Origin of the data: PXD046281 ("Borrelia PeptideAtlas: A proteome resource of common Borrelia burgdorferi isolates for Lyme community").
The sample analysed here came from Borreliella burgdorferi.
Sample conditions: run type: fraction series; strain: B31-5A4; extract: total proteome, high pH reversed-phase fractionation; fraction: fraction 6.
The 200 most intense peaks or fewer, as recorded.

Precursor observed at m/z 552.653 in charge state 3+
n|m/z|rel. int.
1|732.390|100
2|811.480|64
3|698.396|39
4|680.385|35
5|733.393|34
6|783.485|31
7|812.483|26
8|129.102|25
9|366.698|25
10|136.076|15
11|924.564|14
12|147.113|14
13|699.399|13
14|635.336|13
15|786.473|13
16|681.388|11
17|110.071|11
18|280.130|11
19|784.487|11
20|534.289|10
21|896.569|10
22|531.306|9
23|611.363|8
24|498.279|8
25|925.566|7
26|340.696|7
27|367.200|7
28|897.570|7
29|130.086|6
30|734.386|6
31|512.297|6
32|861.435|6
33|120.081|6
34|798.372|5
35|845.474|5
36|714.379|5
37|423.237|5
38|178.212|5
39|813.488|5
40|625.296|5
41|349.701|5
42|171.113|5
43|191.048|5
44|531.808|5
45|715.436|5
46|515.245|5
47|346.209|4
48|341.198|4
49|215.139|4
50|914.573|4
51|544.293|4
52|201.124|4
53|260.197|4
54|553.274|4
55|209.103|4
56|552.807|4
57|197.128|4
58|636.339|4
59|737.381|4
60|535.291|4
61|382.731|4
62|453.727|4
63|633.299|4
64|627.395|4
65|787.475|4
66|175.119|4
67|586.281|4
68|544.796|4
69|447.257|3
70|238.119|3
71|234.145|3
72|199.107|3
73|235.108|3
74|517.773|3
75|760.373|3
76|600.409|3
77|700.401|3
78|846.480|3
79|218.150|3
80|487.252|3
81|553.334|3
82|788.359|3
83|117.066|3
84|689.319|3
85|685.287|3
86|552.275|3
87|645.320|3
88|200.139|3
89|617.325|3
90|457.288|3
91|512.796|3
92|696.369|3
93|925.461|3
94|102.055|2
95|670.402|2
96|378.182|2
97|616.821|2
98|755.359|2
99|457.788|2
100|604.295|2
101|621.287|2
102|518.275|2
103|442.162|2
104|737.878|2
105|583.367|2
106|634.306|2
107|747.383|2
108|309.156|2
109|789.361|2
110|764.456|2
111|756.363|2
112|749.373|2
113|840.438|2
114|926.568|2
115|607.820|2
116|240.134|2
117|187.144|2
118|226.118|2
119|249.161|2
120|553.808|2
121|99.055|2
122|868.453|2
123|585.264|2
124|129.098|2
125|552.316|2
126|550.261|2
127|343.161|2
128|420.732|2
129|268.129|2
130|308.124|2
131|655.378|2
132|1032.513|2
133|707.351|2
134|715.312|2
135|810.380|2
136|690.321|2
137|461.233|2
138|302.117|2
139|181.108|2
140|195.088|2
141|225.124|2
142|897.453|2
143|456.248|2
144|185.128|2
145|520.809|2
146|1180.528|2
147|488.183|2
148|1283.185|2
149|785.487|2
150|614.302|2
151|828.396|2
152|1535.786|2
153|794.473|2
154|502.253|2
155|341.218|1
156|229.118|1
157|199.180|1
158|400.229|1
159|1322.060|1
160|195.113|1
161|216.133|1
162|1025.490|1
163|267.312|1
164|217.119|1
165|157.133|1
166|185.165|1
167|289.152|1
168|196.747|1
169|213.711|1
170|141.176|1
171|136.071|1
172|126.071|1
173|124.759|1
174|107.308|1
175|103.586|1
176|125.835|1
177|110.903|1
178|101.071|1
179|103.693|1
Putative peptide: none found
Precursor neutral mass: 1654.937 Da